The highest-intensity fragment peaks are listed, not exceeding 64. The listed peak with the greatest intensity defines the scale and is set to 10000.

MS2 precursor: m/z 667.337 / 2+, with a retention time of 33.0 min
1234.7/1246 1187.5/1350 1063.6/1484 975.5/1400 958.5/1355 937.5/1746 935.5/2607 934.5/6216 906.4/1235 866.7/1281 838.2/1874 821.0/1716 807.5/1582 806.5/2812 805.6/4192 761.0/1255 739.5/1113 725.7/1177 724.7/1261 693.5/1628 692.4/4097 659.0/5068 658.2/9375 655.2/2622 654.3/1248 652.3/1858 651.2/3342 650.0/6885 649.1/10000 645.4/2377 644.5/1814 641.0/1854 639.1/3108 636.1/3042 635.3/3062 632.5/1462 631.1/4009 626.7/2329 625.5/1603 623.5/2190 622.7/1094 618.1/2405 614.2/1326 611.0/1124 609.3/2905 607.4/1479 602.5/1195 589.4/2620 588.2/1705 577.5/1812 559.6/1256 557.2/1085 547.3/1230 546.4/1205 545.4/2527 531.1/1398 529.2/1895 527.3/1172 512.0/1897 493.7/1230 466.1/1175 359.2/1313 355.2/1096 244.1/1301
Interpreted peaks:
mz,ion
359.2,y3
527.3,y5-H2O
529.2,b5
545.4,y5
546.4,y5 M+1
589.4,y10²⁺
618.1,y11²⁺
658.2,parent-H2O²⁺
692.4,y6
693.5,y6 M+1
805.6,y7
806.5,y7 M+1
934.5,y8
935.5,y8 M+1
958.5,b9-NH3
975.5,b9
1063.6,y9
1187.5,b11
1234.7,y11
Rank 1: VGNEELM[Oxidation]GEVIK, 0.99
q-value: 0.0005; Measured neutral mass: 1332.659 Da

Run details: Sample conditions: run type: fraction series; organism: Methanosaeta and Candidatus Velamenicoccus archaeovorus (enrichment culture); material: cells; medium: methanogenic medium with limonene as carbon source; fraction: gel slice 02. Proteolysis was carried out with trypsin. Spectra from LTQ Orbitrap Velos, fragmentation method CID. Fragment m/z values are accurate only to about 0.5.